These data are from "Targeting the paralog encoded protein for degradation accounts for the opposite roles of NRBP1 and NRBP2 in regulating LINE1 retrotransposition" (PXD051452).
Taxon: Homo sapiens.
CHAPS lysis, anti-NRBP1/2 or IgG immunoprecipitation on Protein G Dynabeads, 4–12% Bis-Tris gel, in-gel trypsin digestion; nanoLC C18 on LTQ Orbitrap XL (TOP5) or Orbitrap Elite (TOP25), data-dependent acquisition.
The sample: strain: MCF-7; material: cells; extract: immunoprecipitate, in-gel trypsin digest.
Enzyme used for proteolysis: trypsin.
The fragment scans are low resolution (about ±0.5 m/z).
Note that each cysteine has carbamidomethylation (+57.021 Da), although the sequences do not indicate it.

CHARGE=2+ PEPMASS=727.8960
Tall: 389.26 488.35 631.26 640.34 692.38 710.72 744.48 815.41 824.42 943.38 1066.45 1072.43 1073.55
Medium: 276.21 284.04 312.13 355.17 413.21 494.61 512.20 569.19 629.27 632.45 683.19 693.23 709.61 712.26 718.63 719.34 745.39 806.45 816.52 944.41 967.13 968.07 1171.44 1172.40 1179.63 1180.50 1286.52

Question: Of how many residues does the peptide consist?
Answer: 13 residues long.

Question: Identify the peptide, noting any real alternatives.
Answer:
#1 APDVEQAIE[Methyl]VLTR 90%

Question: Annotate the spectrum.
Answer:
- y2, 276.21
- y3, 389.26
- y4, 488.35
- y5, 631.26
- y6, 744.48
- y7, 815.41
- y8, 943.38
- y9, 1072.43
- y10, 1171.44
- y11, 1286.52
- y12²⁺, 692.38
- b3, 284.04
- b5, 512.20
- b6, 640.34
- b8, 824.42
- b10, 1066.45
- b11, 1179.63
- b8-H2O, 806.45
- a4, 355.17
- precursor-H2O²⁺, 718.63
- y5+i, 632.45
- y6+i, 745.39
- y7+i, 816.52
- y8+i, 944.41
- y9+i, 1073.55
- y10+i, 1172.40
- b11+i, 1180.50

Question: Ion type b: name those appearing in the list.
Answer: b3, b5, b6, b8, b10 and b11.

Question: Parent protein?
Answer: Homeobox protein cut-like 1 (CUX1, P39880), residues 273 to 285.

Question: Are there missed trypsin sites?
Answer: None were missed.

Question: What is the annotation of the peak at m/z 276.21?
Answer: m/z 276.21 = y2; the last 2 residues (TR), charge 1+.